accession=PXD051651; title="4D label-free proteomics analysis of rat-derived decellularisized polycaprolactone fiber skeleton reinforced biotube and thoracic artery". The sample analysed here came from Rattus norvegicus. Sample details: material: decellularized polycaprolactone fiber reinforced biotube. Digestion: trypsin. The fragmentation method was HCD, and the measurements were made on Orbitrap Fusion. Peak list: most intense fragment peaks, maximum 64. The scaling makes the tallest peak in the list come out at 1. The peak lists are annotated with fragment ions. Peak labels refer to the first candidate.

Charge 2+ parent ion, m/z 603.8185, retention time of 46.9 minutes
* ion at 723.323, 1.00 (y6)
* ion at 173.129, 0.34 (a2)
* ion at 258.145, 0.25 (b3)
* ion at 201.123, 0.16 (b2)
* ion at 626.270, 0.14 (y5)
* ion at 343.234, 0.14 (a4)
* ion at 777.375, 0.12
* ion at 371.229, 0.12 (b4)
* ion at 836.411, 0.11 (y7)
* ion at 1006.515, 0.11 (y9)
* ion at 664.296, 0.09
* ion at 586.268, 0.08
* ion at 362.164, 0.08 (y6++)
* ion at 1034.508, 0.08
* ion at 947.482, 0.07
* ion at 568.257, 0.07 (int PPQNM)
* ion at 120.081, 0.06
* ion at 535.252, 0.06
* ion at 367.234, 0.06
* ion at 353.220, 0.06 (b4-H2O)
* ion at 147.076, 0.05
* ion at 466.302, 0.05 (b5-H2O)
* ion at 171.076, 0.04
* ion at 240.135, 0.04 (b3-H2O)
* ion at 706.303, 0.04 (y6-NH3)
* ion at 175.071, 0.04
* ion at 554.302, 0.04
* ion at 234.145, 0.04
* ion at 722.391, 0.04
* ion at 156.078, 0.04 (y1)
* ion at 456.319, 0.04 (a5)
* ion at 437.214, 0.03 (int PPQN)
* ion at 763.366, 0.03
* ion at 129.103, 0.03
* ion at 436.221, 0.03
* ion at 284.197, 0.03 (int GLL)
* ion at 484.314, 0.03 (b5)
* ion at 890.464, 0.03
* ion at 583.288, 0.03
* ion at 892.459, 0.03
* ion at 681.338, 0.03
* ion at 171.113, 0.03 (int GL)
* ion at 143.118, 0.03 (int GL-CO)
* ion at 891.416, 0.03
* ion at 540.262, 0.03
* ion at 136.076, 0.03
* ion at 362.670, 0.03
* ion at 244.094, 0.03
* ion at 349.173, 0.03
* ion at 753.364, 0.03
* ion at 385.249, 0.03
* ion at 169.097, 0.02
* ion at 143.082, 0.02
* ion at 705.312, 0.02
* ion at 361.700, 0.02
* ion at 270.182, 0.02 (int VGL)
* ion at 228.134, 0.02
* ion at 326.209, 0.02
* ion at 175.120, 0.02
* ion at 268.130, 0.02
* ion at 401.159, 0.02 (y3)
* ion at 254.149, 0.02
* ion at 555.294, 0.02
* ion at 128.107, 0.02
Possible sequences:
#1 TVGLLPPQNMH, 99%
Error: -0.2 ppm; Bonds covered: 7 of 10; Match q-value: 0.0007; From protein: Collagen type XII alpha 1 chain (Col12a1, A0A0G2KAJ7); Organism: Rattus norvegicus